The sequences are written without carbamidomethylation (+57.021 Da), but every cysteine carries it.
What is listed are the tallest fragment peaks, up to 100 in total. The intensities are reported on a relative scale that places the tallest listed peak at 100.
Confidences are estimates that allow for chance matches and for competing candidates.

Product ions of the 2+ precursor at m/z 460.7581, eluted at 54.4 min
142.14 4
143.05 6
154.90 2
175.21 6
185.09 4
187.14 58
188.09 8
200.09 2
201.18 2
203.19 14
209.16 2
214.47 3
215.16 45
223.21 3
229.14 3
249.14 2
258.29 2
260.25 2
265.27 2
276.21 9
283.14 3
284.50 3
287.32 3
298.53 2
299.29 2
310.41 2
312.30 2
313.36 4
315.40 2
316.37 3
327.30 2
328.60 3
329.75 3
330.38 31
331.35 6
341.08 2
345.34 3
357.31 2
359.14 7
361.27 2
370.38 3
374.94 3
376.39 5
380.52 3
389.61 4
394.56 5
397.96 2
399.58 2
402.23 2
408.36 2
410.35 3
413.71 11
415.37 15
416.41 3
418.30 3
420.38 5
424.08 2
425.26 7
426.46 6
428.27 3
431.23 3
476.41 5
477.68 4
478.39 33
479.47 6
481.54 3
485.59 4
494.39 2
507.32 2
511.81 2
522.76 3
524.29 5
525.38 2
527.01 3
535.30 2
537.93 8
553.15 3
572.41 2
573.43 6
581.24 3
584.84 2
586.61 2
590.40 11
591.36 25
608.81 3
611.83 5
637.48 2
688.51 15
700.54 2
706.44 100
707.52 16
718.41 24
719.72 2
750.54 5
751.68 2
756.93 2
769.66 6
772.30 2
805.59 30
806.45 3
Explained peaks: 203.19 y_2, 478.39 y_4, 591.36 y_5, 706.44 y_6, 215.16 b_2, 330.38 b_3, 590.40 b_5, 718.41 b_6, 805.59 b_7, 688.51 y_6-H2O, 312.30 b_3-H2O, 425.26 b_4-H2O, 572.41 b_5-H2O, 187.14 a_2, 415.37 a_4, 479.47 y_4 isotope, 707.52 y_6 isotope, 806.45 b_7 isotope
Call: TLDIFKSP
Conf.: secure
Termini: one end was not made by the enzyme
Residues the ladder does not order: T1-L2

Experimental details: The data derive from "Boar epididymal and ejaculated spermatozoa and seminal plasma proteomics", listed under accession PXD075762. Source species: Sus scrofa domesticus. Sample conditions: strain: Pietrain; material: epididymal spermatozoa; health: mature fertile; fraction: gel band 18; extract: SDS extraction, SDS-PAGE in-gel tryptic digest. Peptides were generated by digestion with trypsin. MS/MS on LTQ Orbitrap Velos, fragmentation by CID. Low-resolution MS/MS; allow 0.5 m/z on fragment masses.